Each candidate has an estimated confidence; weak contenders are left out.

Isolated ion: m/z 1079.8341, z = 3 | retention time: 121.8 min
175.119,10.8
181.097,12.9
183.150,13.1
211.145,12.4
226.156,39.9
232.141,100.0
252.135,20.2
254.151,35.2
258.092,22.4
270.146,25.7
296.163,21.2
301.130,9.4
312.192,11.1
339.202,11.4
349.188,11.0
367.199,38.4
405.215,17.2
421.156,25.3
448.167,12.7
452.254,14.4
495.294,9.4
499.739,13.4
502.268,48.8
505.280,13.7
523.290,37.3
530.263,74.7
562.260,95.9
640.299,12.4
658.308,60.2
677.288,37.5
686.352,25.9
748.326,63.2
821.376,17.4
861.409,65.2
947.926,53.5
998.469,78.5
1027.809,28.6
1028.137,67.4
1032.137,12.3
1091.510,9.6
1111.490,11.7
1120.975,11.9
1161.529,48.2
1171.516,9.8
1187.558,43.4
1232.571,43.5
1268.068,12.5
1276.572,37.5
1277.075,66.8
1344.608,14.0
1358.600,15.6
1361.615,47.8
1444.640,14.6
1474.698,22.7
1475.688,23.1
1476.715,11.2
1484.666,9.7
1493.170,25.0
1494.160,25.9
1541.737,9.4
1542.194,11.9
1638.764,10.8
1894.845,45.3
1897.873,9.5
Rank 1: [Carbamidomethyl]-VPPTAYPLTGSSDPC[Carbamidomethyl]YIEAYHLADTNDGR [more likely than not]
Precursor neutral mass: 3236.480 Da
Ion assignments:
* 175.119 = y1
* 183.150 = int. PL-28
* 211.145 = int. PL
* 226.156 = a2
* 232.141 = y2
* 252.135 = int. PTA-18
* 254.151 = b2
* 258.092 = int. PC[Carbamidomethyl]
* 270.146 = int. PTA
* 296.163 = int. PPT
* 301.130 = int. YH
* 312.192 = int. PLT
* 367.199 = int. PPTA
* 421.156 = int. PC[Carbamidomethyl]Y
* 452.254 = b4
* 495.294 = a5
* 499.739 = y9^2
* 505.280 = b5-18
* 523.290 = b5
* 530.263 = int. PPTAY
* 562.260 = y5
* 677.288 = y6
* 686.352 = b6
* 748.326 = y7
* 861.409 = y8
* 947.926 = y16^2
* 998.469 = y9
* 1027.809 = y28^3
* 1028.137 = y28^3 13C
* 1120.975 = y20^2
* 1161.529 = y10
* 1171.516 = y21^2
* 1232.571 = y11
* 1268.068 = y23-17^2
* 1276.572 = y23^2
* 1277.075 = y23^2 13C
* 1361.615 = y12
* 1474.698 = y13
* 1894.845 = y16

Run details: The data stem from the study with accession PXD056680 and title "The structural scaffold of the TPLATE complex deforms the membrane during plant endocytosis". Sample organism: Arabidopsis thaliana. Proteins were proteolysed with trypsin.